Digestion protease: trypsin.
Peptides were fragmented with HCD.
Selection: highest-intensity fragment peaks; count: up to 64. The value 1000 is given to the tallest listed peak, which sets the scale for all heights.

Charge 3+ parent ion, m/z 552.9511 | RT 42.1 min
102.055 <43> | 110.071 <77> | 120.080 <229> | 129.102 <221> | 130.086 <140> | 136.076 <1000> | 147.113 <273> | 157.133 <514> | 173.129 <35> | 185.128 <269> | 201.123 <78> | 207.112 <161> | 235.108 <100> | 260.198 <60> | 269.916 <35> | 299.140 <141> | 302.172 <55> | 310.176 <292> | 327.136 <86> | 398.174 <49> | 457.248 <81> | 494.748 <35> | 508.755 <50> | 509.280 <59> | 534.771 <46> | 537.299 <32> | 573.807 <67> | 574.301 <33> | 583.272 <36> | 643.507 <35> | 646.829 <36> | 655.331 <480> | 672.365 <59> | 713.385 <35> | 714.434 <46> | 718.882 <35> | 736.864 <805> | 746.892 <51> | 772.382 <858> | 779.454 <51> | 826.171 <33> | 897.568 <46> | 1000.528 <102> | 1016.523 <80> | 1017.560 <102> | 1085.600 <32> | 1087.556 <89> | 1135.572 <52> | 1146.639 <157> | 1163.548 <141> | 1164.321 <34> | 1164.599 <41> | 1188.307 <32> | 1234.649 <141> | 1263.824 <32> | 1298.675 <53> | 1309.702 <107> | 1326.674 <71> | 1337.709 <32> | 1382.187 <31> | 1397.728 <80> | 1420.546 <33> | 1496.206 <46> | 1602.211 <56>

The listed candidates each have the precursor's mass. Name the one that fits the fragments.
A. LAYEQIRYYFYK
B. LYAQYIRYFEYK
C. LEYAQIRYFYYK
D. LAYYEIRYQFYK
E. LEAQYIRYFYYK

D fits best.

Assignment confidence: very high
Identified fragments: 102.055: E immonium | 120.080: F immonium | 129.102: y1-H2O | 130.086: y1-NH3 | 136.076: Y immonium | 147.113: y1 | 157.133: a2 | 185.128: b2 | 207.112: int AY-CO | 235.108: int AY | 299.140: int YY-CO | 310.176: y2 | 327.136: int YY | 398.174: int AYY | 457.248: y3 | 509.280: y7++ | 573.807: y8++ | 655.331: y9++ | 736.864: y10++ | 772.382: y11++ | 1000.528: y7-NH3 | 1017.560: y7